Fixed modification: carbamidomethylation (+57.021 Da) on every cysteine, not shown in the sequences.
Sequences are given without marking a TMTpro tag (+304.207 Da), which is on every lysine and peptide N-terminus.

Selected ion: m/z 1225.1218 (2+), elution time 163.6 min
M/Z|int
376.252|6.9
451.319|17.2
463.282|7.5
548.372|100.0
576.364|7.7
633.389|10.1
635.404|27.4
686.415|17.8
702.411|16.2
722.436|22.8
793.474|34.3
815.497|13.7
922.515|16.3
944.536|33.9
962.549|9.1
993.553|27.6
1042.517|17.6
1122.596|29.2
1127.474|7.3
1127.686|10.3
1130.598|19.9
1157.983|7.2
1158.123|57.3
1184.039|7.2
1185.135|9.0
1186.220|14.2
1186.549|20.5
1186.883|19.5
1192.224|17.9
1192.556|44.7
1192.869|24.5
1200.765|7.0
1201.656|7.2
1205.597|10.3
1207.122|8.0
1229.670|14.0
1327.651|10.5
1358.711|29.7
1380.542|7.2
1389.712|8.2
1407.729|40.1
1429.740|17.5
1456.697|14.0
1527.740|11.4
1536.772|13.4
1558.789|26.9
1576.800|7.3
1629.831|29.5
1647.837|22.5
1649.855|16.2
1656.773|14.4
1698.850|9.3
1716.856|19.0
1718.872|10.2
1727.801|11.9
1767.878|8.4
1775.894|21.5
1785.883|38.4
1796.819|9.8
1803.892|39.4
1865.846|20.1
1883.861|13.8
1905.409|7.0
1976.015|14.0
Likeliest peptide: ASLGS[Phospho]LEGEVEAEASSPK 99%
Modified residues: phosphorylation on S5; Molecular formula: C89[13C]14H172N21[15N]4O40P; Matched intensity: 64%; Bonds covered: 15 of 17; Taxon: Mus musculus; Residues whose order the peaks leave open: G8-V10
Peak labels: {"376.252": "b1", "451.319": "y1", "463.282": "b2", "548.372": "y2", "576.364": "b3", "633.389": "b4", "635.404": "y3", "702.411": "b5-H3PO4", "722.436": "y4", "793.474": "y5", "815.497": "b6-H3PO4", "922.515": "y6", "944.536": "b7-H3PO4", "993.553": "y7", "1042.517": "b7", "1122.596": "y8", "1130.598": "b9-H3PO4", "1229.670": "b10-H3PO4", "1327.651": "b10", "1358.711": "b11-H3PO4", "1389.712": "y11-H2O", "1407.729": "y11", "1429.740": "b12-H3PO4", "1456.697": "b11", "1536.772": "y12", "1558.789": "b13-H3PO4", "1629.831": "b14-H3PO4", "1649.855": "y13", "1656.773": "b13", "1716.856": "b15-H3PO4", "1718.872": "y14-H3PO4", "1727.801": "b14", "1775.894": "y15-H3PO4", "1796.819": "b15-H2O", "1803.892": "b16-H3PO4", "1883.861": "b16-H2O", "1976.015": "y17-H3PO4"}

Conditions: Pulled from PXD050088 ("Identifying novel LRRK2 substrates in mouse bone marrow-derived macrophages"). This sample is of Mus musculus origin. Sample conditions: material: bone marrow-derived macrophages. enzyme=trypsin. Setup: Orbitrap Eclipse, CID.